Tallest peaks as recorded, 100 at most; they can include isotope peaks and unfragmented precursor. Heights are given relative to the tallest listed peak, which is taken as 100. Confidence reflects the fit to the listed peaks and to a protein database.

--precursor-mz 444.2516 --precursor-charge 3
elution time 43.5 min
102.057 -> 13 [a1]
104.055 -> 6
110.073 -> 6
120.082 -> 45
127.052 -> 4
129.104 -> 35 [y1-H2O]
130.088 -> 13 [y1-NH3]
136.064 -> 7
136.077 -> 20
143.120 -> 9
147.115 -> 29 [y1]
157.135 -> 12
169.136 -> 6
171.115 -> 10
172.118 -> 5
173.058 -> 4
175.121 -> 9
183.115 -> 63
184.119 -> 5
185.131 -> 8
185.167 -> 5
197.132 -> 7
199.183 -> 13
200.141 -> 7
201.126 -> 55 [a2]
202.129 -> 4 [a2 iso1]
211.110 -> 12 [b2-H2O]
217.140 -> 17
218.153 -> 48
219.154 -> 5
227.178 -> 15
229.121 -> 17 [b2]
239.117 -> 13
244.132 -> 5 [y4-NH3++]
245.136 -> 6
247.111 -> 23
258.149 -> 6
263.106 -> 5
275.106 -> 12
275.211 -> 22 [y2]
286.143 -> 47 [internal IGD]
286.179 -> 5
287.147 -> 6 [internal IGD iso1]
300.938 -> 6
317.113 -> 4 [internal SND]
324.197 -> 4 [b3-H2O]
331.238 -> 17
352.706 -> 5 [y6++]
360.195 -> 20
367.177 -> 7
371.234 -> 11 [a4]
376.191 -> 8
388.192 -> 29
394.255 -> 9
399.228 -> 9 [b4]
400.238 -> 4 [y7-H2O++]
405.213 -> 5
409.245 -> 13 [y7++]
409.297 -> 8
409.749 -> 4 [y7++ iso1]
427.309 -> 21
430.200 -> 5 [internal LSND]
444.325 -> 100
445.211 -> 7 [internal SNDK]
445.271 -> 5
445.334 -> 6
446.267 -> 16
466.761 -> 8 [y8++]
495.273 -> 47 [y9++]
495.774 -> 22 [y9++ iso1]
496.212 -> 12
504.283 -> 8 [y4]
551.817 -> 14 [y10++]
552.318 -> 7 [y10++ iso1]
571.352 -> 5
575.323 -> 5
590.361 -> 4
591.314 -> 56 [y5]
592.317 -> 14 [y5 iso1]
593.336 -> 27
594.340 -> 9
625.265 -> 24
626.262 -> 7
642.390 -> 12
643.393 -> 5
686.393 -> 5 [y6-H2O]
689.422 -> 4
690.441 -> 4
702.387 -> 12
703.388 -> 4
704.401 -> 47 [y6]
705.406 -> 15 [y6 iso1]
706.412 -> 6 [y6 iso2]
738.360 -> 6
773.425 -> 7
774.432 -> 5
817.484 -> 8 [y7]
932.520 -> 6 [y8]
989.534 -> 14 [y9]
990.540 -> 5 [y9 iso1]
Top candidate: EVIGDILSNDKK
Match confidence: 0.99
Monoisotopic mass: 1329.7140 Da; Intensity explained: 43%; Order taken from the database: E1-V2, N9-D10

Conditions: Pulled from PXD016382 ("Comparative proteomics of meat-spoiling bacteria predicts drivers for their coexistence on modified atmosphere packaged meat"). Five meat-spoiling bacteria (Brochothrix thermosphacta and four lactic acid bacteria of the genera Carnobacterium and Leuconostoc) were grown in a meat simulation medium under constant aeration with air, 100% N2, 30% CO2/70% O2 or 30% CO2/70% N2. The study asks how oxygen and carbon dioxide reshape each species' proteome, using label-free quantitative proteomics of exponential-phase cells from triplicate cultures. Sample details: material: bacterial cells; medium: meat simulation medium; time: exponential growth phase. The enzyme used for digestion was trypsin. MS instrument: Q Exactive HF-X | fragmentation: HCD.